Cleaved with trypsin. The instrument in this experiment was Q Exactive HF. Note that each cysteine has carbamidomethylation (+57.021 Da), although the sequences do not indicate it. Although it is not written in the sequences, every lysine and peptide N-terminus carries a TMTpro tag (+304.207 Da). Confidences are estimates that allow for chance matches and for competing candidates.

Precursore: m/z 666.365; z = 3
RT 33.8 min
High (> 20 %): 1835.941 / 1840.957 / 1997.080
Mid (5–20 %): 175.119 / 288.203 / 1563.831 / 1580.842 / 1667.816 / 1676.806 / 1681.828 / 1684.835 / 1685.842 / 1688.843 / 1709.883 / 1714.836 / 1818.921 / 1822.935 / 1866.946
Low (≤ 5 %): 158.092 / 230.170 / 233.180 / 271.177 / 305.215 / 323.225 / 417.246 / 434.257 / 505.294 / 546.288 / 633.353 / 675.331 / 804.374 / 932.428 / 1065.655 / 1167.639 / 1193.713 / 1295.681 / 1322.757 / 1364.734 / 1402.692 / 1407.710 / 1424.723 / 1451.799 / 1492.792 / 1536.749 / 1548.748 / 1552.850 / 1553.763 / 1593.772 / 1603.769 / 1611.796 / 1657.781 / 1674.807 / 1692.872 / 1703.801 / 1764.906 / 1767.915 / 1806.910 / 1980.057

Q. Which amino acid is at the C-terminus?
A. R, arginine.

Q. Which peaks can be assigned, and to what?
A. 175.119 = y1 +R; 288.203 = y2 +L; 417.246 = y3 +E; 546.288 = y4 +E; 675.331 = y5 +E; 804.374 = y6 +E; 932.428 = y7 +Q; 1364.734 = y8 +K; 1492.792 = y9 +Q; 1563.831 = y10 +A; 434.257 = b1 +E; 505.294 = b2 +A; 633.353 = b3 +Q; 1065.655 = b4 +K; 1193.713 = b5 +Q; 1322.757 = b6 +E; 1451.799 = b7 +E; 1580.842 = b8 +E; 1709.883 = b9 +E; 158.092 = y1-NH3; 271.177 = y2-NH3; 1692.872 = b9-NH3; 1552.850 = a8; 1997.080 = parent; 305.215 = whole tag

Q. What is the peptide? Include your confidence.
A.
- EAQKQEEEELR (secure)

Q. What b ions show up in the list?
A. b1, b2, b3, b4, b5, b6, b7, b8 and b9.

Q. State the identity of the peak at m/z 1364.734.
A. The peak at m/z 1364.734 is assigned to y8, which represents the last 8 residues (KQEEEELR), charge 1+.